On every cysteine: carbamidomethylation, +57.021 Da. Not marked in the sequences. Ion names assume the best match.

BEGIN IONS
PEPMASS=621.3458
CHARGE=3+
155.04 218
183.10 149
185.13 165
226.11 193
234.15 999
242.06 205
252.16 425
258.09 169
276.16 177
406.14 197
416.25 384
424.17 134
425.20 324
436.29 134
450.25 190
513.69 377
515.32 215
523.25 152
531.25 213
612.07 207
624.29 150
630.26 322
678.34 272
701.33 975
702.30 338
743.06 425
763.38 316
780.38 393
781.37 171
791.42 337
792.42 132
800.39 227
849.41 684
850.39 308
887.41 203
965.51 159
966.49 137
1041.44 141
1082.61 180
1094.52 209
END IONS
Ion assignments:
155.04 → y1 +K(+8)
252.16 → y2 +P
436.29 → y4 +PS
523.25 → y5 +S
624.29 → y6 +T
849.41 → y8 +PQ
425.20 → y8^2+
1082.61 → y10 +PK(+8)
743.06 → y14^2+
242.06 → b3 +SGP
780.38 → b8
234.15 → y2-H2O
763.38 → b8-NH3
781.37 → b8 13C
850.39 → y8 13C
What it could be:
  SGPK(+8)PFSAPK(+8)PQTSPSPK(+8), firm
Mods: a heavy SILAC label on K4, a heavy SILAC label on K10 and a heavy SILAC label on K18
Molecular formula: C65[13C]18H132N16[15N]6O25
Error: -0.2 ppm
Share of listed intensity explained: 45%
Bonds covered: 9 of 17
Taxon: Homo sapiens

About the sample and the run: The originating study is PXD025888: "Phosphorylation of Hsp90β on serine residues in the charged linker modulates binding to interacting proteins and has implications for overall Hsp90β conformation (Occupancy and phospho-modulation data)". Source organism: Homo sapiens. Instrument | Orbitrap Fusion. MS2 resolution: low (0.5 m/z tolerance).